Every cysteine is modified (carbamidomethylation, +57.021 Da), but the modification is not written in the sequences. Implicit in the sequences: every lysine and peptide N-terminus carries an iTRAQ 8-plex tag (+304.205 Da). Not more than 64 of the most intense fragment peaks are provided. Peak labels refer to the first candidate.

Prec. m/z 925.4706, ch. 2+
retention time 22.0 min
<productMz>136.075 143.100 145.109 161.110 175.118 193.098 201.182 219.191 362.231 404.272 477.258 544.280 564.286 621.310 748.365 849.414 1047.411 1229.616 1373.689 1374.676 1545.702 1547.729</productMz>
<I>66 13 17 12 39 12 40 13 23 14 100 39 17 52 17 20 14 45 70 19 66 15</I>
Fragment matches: 175.118: y1 +R | 544.280: y6 | 748.365: y8 +GF | 849.414: y9 +T | 1229.616: y13 | 362.231: b1 +G | 477.258: b2 +D | 564.286: b3 +S | 621.310: b4 +G
Top candidate: GDSGPP(+15.99)GLTGFP(+15.99)GAAGR
Confidence in the match: 70%
Could also be: none
Measured neutral mass: 1848.927 Da

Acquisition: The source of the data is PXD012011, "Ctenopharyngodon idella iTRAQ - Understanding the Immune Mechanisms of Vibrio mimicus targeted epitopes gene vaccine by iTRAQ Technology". Organism: Ctenopharyngodon idella. The digest was prepared with trypsin. MS used: Q Exactive.